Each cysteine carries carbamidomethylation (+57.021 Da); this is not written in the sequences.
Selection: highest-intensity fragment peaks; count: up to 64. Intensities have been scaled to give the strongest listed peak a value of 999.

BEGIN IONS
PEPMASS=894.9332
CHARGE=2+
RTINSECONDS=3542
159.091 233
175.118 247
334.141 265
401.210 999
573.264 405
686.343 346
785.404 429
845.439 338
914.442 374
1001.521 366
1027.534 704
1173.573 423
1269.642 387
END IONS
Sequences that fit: {"DFAWNQLEVIGDPER": "confident"}
Modified residues: none
Calculated mass: 1787.8479 Da
Share of listed intensity explained: 80%
Bonds covered: 9 of 14
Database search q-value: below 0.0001
Source protein: Luciferase family protein (RAM_03290, A0A9R0U642)
Protein positions: 295-309
Order not fixed by the main ion series: D1-A3, N5-Q6, G11-D12, P13-E14
Labelled peaks: 175.118 -> y1, 401.210 -> y3, 573.264 -> y5, 686.343 -> y6, 785.404 -> y7, 914.442 -> y8, 1027.534 -> y9, 1269.642 -> y11, 334.141 -> b3, 159.091 -> imm(W)

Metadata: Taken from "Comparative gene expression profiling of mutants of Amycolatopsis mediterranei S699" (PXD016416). The sample was obtained from Amycolatopsis mediterranei S699. Sample details: material: cells. Digestion: trypsin. Instrument | Q Exactive.